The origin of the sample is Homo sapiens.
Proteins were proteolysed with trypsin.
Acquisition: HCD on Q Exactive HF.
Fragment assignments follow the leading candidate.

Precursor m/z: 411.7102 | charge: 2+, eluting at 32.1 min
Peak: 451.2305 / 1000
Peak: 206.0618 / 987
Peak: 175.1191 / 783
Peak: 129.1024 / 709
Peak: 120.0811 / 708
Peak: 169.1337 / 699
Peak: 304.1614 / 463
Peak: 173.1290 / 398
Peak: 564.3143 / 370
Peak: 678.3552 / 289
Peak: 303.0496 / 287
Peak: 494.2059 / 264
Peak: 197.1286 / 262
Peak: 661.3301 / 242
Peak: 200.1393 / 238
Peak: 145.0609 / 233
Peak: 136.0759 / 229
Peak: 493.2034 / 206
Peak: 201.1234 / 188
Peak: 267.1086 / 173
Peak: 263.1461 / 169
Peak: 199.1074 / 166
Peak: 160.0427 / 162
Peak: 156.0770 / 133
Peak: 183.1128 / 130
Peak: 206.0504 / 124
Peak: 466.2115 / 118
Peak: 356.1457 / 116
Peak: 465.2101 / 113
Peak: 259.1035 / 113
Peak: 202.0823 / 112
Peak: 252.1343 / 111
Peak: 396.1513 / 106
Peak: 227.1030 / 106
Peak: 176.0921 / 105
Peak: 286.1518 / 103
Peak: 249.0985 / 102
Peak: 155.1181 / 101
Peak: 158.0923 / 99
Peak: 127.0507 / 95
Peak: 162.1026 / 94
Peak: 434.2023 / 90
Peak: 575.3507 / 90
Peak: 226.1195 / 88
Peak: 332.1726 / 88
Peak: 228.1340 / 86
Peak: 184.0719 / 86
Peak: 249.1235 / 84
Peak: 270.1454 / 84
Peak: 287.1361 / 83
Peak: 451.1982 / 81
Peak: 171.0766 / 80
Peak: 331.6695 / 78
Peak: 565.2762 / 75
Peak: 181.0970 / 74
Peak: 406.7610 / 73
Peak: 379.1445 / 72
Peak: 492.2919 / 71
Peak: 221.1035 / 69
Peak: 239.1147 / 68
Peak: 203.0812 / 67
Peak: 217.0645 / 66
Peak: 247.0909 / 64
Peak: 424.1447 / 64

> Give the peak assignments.
120.08 Imm-F
127.05 b(2)-18
145.06 b(2)
158.09 y(1)-17
175.12 y(1)
259.10 b(3)
286.15 y(2)-18
287.14 y(2)-17
304.16 y(2)
434.20 y(3)-17
451.23 y(3)
564.31 y(4)
661.33 y(5)-17
678.36 y(5)

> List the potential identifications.
GSNIFER [98%]

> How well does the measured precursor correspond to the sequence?
That is an error of +3.3 ppm, since the calculated m/z is 411.7089.

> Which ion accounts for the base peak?
The signal at m/z 451.2305 is annotated y(3): the last 3 residues (FER), charge 1+.

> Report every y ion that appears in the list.
y1, y2, y3, y4 and y5.

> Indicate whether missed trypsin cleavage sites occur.
No missed sites.